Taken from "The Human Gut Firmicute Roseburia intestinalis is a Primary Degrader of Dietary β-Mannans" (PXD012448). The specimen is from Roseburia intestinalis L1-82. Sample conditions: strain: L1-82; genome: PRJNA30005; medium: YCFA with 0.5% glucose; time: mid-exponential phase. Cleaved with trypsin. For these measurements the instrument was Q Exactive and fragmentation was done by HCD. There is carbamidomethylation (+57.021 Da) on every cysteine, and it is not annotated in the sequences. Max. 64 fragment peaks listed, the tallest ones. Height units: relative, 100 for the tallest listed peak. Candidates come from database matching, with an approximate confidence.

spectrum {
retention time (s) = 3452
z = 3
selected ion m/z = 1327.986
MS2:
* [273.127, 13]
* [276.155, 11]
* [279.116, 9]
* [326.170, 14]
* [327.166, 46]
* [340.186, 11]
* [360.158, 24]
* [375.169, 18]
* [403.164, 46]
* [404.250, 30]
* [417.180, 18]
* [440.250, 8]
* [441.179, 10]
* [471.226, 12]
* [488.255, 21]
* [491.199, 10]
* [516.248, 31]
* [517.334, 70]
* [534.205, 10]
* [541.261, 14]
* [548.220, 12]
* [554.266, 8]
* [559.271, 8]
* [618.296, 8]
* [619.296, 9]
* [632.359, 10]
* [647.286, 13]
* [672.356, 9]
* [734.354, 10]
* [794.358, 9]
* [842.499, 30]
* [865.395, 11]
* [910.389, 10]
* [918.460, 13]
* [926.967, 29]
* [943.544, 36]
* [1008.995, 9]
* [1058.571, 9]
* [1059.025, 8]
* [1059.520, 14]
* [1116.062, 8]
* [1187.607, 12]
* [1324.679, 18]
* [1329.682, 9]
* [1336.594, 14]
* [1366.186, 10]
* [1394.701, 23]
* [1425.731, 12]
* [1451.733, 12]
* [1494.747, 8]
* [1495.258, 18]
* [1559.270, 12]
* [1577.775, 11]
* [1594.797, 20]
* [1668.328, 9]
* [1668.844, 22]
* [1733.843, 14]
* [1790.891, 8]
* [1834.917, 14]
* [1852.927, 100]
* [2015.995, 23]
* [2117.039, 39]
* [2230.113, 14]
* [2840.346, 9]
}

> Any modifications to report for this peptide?
Negative.

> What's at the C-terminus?
K, lysine.

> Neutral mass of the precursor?
First m/z − 1.00728, then × 3: 3980.936 Da.

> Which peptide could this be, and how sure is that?
GVDMIMFAESLGGTETLITYPTTQTHEDTPLDIKEK - 99%

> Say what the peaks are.
y2 276.155
y3 404.250
y4 517.334
y5 632.359
y7 842.499
y8 943.544
y9 1058.571
y10 1187.607
y11 1324.679
y12 1425.731
y16 1852.927
y16++ 926.967
y17 2015.995
y18 2117.039
y18++ 1059.025
y19 2230.113
y24++ 1366.186
y25++ 1394.701
y27++ 1494.747
y28++ 1559.270
y29++ 1594.797
y30++ 1668.328
y31++ 1733.843
b4 403.164
b5 516.248
b6 647.286
b7 794.358
b8 865.395
y16-H2O 1834.917
y16-NH3++ 918.460
a4 375.169
a5 488.255
a6 619.296
internal MF 279.116
internal PLD 326.170
internal DMI 360.158
internal DMIM 491.199
y18++ iso1 1059.520
y27++ iso1 1495.258
y30++ iso1 1668.844

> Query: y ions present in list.
y2, y3, y4, y5, y7, y8, y9, y10, y11, y12, y16, y17, y18, y19, y24, y25, y27, y28, y29, y30 and y31.